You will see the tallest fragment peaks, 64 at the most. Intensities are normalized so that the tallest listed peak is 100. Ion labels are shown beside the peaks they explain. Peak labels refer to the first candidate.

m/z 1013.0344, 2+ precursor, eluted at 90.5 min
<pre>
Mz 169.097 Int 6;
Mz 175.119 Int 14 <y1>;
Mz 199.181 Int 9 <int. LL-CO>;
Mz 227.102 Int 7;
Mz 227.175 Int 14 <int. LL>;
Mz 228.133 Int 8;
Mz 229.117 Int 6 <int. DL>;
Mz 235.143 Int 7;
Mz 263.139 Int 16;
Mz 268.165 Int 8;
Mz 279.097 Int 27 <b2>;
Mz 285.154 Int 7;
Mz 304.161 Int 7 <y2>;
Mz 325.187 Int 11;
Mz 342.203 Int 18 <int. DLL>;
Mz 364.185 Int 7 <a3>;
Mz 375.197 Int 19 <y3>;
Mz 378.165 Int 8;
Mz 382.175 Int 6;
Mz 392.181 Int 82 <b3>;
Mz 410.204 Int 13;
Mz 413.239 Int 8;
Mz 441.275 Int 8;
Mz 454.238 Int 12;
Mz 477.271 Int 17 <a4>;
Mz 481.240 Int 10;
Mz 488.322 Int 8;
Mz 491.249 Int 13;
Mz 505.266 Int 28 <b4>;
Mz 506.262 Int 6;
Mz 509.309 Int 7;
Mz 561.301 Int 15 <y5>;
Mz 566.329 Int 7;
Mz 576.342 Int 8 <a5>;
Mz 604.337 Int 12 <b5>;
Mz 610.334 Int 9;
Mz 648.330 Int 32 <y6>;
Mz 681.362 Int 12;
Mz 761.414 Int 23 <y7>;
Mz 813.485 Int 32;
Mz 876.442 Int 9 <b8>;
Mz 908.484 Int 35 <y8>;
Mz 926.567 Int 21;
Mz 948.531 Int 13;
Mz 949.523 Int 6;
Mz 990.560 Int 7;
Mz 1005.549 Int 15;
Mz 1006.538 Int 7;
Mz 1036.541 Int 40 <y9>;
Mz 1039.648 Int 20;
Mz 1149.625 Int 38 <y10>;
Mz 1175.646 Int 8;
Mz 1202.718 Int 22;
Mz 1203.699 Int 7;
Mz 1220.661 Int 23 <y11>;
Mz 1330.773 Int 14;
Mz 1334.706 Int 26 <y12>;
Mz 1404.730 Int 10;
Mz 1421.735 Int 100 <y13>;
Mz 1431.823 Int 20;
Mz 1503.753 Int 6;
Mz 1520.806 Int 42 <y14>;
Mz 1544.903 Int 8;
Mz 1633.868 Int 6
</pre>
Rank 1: YDLLVSNALQFLSSVAER, 99%
Modifications: none; Molecular formula: C91H145N23O29; Mass error: -1.8 ppm; Backbone bonds with an ion: 15 of 17; Source protein: Exportin-2 (PSYICH_LOCUS1093, A0A9P0CFQ9); Protein positions: 311-328; Species: Psylliodes chrysocephalus; Precursor neutral mass: 2024.054 Da; Order not fixed by the main ion series: Y1-D2, S14-V15

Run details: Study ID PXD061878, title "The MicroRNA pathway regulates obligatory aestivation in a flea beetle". Species: Psylliodes chrysocephalus. Sample conditions: material: whole body, adult females (pool of 4). The digesting enzyme was trypsin. Instrument: Q Exactive, HCD.